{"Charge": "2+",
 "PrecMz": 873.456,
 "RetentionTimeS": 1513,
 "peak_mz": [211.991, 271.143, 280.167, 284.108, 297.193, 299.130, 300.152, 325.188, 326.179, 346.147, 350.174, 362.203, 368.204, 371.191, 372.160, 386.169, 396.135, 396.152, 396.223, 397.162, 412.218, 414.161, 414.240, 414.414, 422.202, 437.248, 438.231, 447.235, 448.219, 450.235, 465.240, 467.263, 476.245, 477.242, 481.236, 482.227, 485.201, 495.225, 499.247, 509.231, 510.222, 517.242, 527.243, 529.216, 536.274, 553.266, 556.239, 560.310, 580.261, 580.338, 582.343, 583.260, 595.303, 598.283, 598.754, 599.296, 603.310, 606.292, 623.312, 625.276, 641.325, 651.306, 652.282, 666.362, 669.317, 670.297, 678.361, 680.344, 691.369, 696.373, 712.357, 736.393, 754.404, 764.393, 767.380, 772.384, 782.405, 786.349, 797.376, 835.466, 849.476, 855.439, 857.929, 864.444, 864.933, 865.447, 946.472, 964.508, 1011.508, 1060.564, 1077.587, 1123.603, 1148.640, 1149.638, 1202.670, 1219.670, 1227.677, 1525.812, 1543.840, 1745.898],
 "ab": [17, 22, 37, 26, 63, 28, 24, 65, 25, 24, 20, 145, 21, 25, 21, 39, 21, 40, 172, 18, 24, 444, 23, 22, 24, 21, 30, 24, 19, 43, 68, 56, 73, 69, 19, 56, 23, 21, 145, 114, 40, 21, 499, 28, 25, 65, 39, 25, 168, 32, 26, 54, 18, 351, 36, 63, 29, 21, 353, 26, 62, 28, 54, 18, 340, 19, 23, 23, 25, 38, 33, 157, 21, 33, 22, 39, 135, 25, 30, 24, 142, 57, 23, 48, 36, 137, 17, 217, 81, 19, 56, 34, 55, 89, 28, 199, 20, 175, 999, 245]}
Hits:
#1 DSPNIAALDLLFNSQK (99%)
Mods: none
Calculated mass: 1744.8996 Da
Share of listed intensity explained: 71%
Backbone bonds with an ion: 11 of 15
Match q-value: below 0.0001
Source protein: Calcium-transporting ATPase 2 (PMC1, P38929)
Location: 711-726
Precursor neutral mass: 1744.897 Da
Order not fixed by the main ion series: D1-S2, P3-N4, S14-K16
Ions assigned: int. PNI 325.188, y3 362.203, int. AALD 371.191, b4-H2O 396.152, int. PNIA 396.223, int. SPNI 412.218, b4 414.161, int. PNIAA 467.263, y4 476.245, a5 499.247, b5-H2O 509.231, b5-NH3 510.222, b5 527.243, b6 598.283, y5-NH3 606.292, y5 623.312, a7 641.325, b7-H2O 651.306, b7-NH3 652.282, b7 669.317, y6 736.393, a8 754.404, b8-H2O 764.393, b8 782.405, y7 849.476, parent-H2O(2+) 864.444, parent-NH3(2+) 864.933, y8 964.508, y9-NH3 1060.564, y9 1077.587, b11 1123.603, y10 1148.640, y11 1219.670, y14-H2O 1525.812, y14 1543.840, parent 1745.898

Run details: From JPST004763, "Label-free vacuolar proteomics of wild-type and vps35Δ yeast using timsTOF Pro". Organism of origin: Saccharomyces cerevisiae. Vacuoles were isolated from wild-type and vps35 deletion Saccharomyces cerevisiae grown to stationary phase and analysed by label-free proteomics. The aim was to identify retromer cargoes that accumulate in vacuoles when the retromer subunit Vps35 is missing. Recorded for this sample: strain: BY4741; material: isolated vacuoles; genotype: vps35 deletion; time: stationary phase. The proteins were cleaved with trypsin. Acquisition was done on timsTOF Pro.